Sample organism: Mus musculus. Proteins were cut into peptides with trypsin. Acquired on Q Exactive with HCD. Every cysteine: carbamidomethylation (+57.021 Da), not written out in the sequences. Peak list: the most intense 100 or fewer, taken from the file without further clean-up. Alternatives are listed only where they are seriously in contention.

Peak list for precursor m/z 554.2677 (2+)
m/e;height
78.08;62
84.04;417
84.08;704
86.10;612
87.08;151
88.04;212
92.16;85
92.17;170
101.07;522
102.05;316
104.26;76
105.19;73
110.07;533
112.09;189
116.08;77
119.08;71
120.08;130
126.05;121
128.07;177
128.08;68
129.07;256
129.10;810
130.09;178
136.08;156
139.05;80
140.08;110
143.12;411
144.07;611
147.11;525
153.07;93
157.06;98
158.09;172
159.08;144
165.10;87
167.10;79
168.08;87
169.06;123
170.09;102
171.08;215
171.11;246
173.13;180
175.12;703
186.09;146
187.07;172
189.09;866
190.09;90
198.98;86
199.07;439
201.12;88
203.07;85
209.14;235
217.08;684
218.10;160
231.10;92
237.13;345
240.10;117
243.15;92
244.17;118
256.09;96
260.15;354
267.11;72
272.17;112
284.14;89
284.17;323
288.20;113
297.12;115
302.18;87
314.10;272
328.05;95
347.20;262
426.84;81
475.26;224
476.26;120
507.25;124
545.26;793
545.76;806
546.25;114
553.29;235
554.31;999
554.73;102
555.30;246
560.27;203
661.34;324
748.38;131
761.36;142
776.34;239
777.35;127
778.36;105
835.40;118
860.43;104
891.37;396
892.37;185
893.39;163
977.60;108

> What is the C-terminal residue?
R = arginine.

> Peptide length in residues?
It has 10 residues.

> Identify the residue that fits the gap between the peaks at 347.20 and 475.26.
The residue mass of glutamine (Q) is 128.06, which matches the gap of 128.06.

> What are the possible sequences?
QGSSSWQTAR [99%]

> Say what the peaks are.
immonium Q-NH3 84.04 | a1 101.07 | immonium R-NH3 112.09 | a2 158.09 | b2-H2O 168.08 | b2-NH3 169.06 | y1 175.12 | b2 186.09 | b3-NH3 256.09 | y3 347.20 | y4 475.26 | y4 M+1 476.26 | precursor-H2O++ 545.26 | precursor-H2O++ M+1 545.76 | y5 661.34 | y6 748.38 | y7 835.40